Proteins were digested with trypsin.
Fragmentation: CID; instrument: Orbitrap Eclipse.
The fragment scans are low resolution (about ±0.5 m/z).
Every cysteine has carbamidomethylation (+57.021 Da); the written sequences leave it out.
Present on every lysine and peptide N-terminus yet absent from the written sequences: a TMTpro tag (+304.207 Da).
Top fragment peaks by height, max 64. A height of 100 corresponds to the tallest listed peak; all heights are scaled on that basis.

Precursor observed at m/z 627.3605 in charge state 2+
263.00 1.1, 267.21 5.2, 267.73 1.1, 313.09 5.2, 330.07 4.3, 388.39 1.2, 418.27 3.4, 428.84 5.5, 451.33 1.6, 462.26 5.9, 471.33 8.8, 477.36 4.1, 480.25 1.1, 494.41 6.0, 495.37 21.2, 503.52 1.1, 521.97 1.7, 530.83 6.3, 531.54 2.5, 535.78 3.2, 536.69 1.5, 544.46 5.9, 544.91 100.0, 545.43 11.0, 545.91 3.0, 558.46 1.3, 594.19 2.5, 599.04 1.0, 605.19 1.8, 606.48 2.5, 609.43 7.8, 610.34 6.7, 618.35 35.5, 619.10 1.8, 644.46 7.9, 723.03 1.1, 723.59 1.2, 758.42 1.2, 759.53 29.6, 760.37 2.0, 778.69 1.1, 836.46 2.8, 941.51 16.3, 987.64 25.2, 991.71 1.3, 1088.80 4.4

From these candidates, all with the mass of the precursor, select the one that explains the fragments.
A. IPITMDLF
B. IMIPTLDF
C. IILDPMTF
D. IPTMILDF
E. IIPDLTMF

Answer: C

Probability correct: 0.99
Matched peaks: 267.21 y2, 418.27 b1, 477.36 y4-H2O, 495.37 y4, 531.54 b2, 618.35 p-H2O++, 644.46 b3, 759.53 b4, 760.37 b4 M+1, 836.46 y7, 987.64 b6, 1088.80 b7